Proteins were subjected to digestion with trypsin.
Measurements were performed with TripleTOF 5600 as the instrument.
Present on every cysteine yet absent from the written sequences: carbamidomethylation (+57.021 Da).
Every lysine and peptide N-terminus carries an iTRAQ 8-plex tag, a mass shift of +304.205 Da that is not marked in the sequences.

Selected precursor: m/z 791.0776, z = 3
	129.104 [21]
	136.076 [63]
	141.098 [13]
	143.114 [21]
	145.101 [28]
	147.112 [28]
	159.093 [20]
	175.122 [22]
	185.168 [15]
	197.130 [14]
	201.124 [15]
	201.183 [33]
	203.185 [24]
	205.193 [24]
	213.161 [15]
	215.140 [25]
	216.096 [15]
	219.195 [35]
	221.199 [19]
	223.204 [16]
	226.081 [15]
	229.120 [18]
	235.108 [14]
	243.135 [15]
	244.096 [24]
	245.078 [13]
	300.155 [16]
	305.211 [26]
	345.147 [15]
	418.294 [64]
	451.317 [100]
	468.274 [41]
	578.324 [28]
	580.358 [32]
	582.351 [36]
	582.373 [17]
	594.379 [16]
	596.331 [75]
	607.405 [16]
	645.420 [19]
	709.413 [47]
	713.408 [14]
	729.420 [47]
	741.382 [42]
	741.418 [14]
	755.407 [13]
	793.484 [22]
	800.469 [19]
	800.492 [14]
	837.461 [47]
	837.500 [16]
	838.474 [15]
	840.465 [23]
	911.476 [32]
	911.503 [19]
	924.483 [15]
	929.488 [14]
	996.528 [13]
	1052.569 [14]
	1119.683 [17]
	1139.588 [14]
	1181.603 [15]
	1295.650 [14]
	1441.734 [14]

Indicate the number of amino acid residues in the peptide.
Number of residues: 14.

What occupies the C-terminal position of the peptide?
K = lysine.

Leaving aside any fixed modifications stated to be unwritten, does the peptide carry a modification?
No, none to report.

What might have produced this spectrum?
YQLQSQENFEAFMK, almost certain, 99%

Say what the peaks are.
136.076 [immonium Y], 305.211 [tag ion], 451.317 [y1], 468.274 [b1], 578.324 [b2-H2O], 582.351 [y2], 596.331 [b2], 709.413 [b3], 729.420 [y3], 800.469 [y4], 837.461 [b4], 911.503 [y5-H2O], 929.488 [y5], 1052.569 [b6], 1181.603 [b7], 1295.650 [b8]

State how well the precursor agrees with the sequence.
Since the calculated m/z is 791.0786, the error works out to -1.3 ppm.

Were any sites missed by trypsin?
Zero.